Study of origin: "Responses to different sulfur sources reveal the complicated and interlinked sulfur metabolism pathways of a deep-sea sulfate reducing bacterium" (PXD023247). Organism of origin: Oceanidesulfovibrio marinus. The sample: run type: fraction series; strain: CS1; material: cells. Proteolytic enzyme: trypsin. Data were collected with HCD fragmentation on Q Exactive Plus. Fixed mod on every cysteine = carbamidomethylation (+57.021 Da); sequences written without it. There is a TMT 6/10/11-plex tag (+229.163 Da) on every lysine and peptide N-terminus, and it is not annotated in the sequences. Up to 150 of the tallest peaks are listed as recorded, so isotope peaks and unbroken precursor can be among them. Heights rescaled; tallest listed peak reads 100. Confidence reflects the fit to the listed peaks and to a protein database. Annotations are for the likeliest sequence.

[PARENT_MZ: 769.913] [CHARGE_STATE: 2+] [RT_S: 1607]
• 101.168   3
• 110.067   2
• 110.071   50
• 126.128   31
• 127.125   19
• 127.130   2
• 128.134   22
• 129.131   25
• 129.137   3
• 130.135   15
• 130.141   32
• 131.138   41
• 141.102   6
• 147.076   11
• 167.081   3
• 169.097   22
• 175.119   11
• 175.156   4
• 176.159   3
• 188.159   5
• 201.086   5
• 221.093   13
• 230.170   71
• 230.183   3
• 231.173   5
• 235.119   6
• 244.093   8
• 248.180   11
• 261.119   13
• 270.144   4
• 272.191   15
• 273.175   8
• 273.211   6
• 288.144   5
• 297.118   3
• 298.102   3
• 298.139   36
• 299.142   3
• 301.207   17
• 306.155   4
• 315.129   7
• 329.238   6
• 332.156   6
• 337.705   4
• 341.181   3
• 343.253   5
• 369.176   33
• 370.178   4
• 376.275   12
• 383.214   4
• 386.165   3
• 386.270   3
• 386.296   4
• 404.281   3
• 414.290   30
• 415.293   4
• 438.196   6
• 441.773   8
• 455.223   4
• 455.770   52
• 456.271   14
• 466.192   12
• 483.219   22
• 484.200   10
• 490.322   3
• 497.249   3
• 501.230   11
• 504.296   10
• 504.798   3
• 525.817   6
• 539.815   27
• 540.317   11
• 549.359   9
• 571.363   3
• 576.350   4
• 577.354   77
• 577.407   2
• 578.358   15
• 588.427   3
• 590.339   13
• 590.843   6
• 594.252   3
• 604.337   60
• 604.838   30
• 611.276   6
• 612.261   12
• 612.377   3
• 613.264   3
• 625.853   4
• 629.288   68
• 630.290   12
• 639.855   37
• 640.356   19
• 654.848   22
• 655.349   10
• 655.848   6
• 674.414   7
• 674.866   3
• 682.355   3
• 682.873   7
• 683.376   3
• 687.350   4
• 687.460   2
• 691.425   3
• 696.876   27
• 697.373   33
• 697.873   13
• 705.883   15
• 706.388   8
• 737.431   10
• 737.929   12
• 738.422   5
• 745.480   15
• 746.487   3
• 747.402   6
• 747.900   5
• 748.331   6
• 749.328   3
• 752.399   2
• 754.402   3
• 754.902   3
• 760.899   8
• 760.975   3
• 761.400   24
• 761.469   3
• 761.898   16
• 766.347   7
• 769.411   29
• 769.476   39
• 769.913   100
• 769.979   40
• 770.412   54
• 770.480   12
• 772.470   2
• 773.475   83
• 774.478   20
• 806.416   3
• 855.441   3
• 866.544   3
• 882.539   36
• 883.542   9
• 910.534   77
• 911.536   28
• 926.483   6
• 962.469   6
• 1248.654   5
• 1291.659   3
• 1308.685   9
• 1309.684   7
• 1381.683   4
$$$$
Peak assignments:
110.071 → immonium H
126.128 → reporter
127.125 → reporter
127.130 → reporter
128.134 → reporter
129.131 → reporter
129.137 → reporter
130.135 → reporter
130.141 → reporter
131.138 → reporter
141.102 → int(PA-CO)
147.076 → y1
169.097 → int(PA)
201.086 → int(AE)
230.170 → cleaved tag
231.173 → cleaved tag isotope
235.119 → int(HP)
244.093 → y2-NH3
261.119 → y2
273.211 → a1
298.139 → int(PAE)
299.142 → int(PAE) isotope
301.207 → b1
306.155 → int(HPA)
315.129 → y3-NH3
332.156 → y3
369.176 → int(PAEA)
370.178 → int(PAEA) isotope
386.165 → int(AEAN)
386.296 → a2
414.290 → b2
415.293 → b2 isotope
455.770 → b6++
456.271 → b6++ isotope
483.219 → int(PAEAN)
497.249 → int(YPVH)
504.296 → b7++
504.798 → b7++ isotope
539.815 → b8++
540.317 → b8++ isotope
549.359 → a3
577.354 → b3
578.358 → b3 isotope
604.337 → b9++
604.838 → b9++ isotope
611.276 → y6-H2O
612.261 → y6-NH3
613.264 → y6-NH3 isotope
629.288 → y6
630.290 → y6 isotope
639.855 → b10++
640.356 → b10++ isotope
696.876 → b11++
697.373 → b11++ isotope
697.873 → b11++ 2nd isotope
745.480 → a5
746.487 → a5 isotope
748.331 → y7-H2O
749.328 → y7-H2O isotope
760.899 → prec-H2O++
761.400 → prec-NH3++
761.898 → prec-NH3++ isotope
766.347 → y7
769.913 → prec++
770.412 → prec++ isotope
773.475 → b5
774.478 → b5 isotope
882.539 → a6
883.542 → a6 isotope
910.534 → b6
911.536 → b6 isotope
962.469 → y9
First choice: ALYPVHPAEANQ
Chance of being right: 0.99
PTMs: only the fixed ones
Elemental formula: C67[13C]4H108N17[15N]O20
Calculated mass: 1537.8092 Da
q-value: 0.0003
Species: Oceanidesulfovibrio marinus
Observed mass: 1537.811 Da